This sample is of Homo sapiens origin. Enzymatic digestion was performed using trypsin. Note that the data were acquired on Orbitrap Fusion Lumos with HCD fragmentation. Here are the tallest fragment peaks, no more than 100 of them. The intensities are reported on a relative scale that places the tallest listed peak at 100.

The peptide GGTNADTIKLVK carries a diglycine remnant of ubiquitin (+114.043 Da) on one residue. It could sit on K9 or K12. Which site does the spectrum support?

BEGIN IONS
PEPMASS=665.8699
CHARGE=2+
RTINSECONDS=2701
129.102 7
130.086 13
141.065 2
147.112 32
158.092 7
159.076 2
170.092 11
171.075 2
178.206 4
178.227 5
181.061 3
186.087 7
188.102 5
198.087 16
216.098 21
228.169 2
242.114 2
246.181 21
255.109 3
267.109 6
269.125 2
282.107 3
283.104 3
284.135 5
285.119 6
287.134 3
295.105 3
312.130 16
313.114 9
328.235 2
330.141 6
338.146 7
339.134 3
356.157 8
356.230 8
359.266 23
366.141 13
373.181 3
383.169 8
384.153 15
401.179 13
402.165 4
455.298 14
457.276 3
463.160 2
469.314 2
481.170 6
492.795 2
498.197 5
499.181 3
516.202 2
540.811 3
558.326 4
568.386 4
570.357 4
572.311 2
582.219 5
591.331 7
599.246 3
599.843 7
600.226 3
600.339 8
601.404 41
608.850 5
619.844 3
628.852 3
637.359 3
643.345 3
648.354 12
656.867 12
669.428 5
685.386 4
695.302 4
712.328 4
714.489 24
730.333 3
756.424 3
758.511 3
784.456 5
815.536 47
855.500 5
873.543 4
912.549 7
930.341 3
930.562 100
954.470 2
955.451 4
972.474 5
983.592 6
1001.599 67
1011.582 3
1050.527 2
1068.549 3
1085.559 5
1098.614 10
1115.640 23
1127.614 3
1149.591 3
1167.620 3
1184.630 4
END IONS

K9 carries the modification: GGTNADTIK[+114.0429]LVK. Take y1 at 147.112, y2 at 246.181 and y3 at 359.266: this evidence fits K9 and not K12.

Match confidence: 99%
Marked peaks: y1 (147.11), y2 (246.18), y3 (359.27), y4 (601.40), y5 (714.49), y6 (815.54), y7 (930.56), y8 (1001.60), y9 (1115.64), y9++ (558.33), y10++ (608.85), y11++ (637.36), b3 (216.10), b4 (330.14), b5 (401.18), b6 (516.20), b8 (730.33), b9 (972.47), b10 (1085.56), b11 (1184.63), y1-H2O (129.10), y1-NH3 (130.09), y2-H2O (228.17), y7-H2O (912.55), y7-NH3++ (457.28), y8-H2O (983.59), y8-NH3++ (492.80), y9-NH3 (1098.61), y10-H2O++ (599.84), y10-NH3++ (600.34), y11-NH3++ (628.85), b3-H2O (198.09), b4-H2O (312.13), b4-NH3 (313.11), b5-H2O (383.17), b5-NH3 (384.15), b6-H2O (498.20), b6-NH3 (499.18), b7-H2O (599.25), b7-NH3 (600.23), b8-H2O (712.33), b9-H2O (954.47), b9-NH3 (955.45), a3 (188.10), a5 (373.18), parent-H2O++ (656.87), internal GT-H2O (141.07), internal NA-CO (158.09), internal GT (159.08), internal NA (186.09), internal TNA-H2O (269.13), internal TNA (287.13), internal IK[+114.0429]-CO (328.24), internal IK[+114.0429] (356.23), internal TNAD (402.17), internal K[+114.0429]LV (455.30), internal IK[+114.0429]L (469.31), internal IK[+114.0429]LV (568.39)